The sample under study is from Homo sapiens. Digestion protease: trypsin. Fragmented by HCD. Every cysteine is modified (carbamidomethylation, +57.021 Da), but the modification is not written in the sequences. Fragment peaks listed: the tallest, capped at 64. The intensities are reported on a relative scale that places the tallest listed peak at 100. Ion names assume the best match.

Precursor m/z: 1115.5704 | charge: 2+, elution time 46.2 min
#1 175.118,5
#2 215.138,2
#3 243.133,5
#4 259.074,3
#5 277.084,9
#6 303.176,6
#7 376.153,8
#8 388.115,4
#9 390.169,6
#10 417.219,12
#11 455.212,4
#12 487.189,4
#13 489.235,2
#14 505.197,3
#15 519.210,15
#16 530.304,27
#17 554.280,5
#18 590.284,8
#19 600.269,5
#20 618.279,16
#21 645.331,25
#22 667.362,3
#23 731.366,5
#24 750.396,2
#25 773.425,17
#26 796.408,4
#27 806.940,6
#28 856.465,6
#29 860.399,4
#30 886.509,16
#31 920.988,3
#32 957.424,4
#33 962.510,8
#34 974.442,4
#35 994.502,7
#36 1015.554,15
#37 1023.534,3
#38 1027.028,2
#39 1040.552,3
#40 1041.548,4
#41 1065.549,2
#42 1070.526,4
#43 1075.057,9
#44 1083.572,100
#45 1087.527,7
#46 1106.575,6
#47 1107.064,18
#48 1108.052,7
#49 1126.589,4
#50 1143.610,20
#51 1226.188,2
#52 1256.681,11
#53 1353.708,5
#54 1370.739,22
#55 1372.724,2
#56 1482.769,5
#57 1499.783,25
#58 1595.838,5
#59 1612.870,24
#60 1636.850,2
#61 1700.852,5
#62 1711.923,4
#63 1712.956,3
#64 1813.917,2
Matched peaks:
  1083.57 p-CH4SO++
  530.30 y(4)
  645.33 y(5)
  1499.78 y(12)
  1612.87 y(13)
  1370.74 y(11)
  1143.61 y(9)
  1107.06 p-NH3++
  773.43 y(6)
  886.51 y(7)
  618.28 b(5)
  519.21 b(4)
  1015.55 y(8)
  417.22 y(3)
  1256.68 y(10)
  277.08 int. EM(+15.99)
  376.15 int. M(+15.99)EV
  590.28 a(5)
  962.51 y(16)-CH4SO++
  1087.53 b(9)
  994.50 y(16)++
  1106.58 p-H2O++
  806.94 y(13)++
  390.17 b(3)
  856.47 y(14)++
  303.18 y(2)
  1353.71 y(11)-NH3
  731.37 b(6)
  1482.77 y(12)-NH3
  243.13 b(2)
  600.27 b(5)-H2O
  1595.84 y(13)-NH3
  175.12 y(1)
  554.28 b(5)-CH4SO
  1700.85 b(14)
  1126.59 y(9)-NH3
  860.40 b(7)
  1070.53 b(9)-NH3
  974.44 b(8)
  455.21 b(4)-CH4SO
  796.41 b(7)-CH4SO
  1711.92 y(14)
  957.42 b(8)-NH3
  667.36 b(6)-CH4SO
  259.07 int. EM(+15.99)-H2O
  920.99 y(15)++
  1023.53 b(9)-CH4SO
  505.20 int. EM(+15.99)EV
  750.40 y(12)++
  215.14 a(2)
  489.24 int. M(+15.99)EVL
  1813.92 b(15)
Peptide call: LEM(+15.99)EVLENLQELKDLNQR
Confidence: near certain
Modifications: oxidation on M3 | Chemical formula: C94H160N26O34S | Cleavages seen: 16 of 17 | Protein match: Splicing factor YJU2 (YJU2, Q9BW85) | Taxon: Homo sapiens | Measured neutral mass: 2229.126 Da | Order not fixed by the main ion series: L1-E2